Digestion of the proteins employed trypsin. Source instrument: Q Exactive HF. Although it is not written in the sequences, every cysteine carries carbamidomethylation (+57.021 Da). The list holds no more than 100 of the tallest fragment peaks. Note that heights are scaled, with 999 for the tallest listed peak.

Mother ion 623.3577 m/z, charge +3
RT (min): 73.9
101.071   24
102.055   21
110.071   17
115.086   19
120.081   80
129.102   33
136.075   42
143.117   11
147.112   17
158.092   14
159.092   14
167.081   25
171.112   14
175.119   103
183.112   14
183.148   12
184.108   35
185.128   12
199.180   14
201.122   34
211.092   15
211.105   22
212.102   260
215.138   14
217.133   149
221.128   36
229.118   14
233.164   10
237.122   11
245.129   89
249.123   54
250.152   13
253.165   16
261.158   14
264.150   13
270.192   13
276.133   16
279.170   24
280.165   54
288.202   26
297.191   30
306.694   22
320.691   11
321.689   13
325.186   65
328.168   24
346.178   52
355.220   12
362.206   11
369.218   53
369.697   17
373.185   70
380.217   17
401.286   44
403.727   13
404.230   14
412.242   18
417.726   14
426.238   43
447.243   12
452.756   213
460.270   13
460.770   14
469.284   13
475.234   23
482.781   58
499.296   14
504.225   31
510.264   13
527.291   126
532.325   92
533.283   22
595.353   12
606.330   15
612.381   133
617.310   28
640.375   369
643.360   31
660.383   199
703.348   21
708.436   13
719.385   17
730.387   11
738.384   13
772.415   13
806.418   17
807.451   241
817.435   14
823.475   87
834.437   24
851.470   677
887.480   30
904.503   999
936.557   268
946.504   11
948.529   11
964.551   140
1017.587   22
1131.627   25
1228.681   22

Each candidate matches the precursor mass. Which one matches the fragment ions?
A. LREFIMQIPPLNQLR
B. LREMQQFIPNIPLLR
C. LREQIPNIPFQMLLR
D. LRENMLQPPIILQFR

Answer: C (LREQIPNIPFQMLLR).

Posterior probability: 0.99
Explained peaks: 175.119 = y1 +R; 288.202 = y2 +L; 401.286 = y3 +L; 532.325 = y4 +M; 660.383 = y5 +Q; 807.451 = y6 +F; 404.230 = y6^2+; 904.503 = y7 +P; 452.756 = y7^2+; 1017.587 = y8 +I; 1131.627 = y9 +N; 1228.681 = y10 +P; 270.192 = b2 +LR; 527.291 = b4 +EQ; 264.150 = b4^2+; 640.375 = b5 +I; 320.691 = b5^2+; 369.218 = b6^2+ +P; 851.470 = b7 +N; 426.238 = b7^2+; 964.551 = b8 +I; 482.781 = b8^2+; 158.092 = y1-17; 643.360 = y5-17; 887.480 = y7-17; 606.330 = y10-17^2+; 253.165 = b2-17; 510.264 = b4-17; 834.437 = b7-17; 417.726 = b7-17^2+; 499.296 = a4; 612.381 = a5; 823.475 = a7; 936.557 = a8; 184.108 = internal-PN-28; 212.102 = internal-PN; 217.133 = internal-PF-28; 245.129 = internal-PF; 276.133 = internal-FQ; 325.186 = internal-IPN; 373.185 = internal-PFQ; 504.225 = internal-PFQM; 617.310 = internal-PFQML; 101.071 = imm(Q); 102.055 = imm(E); 120.081 = imm(F)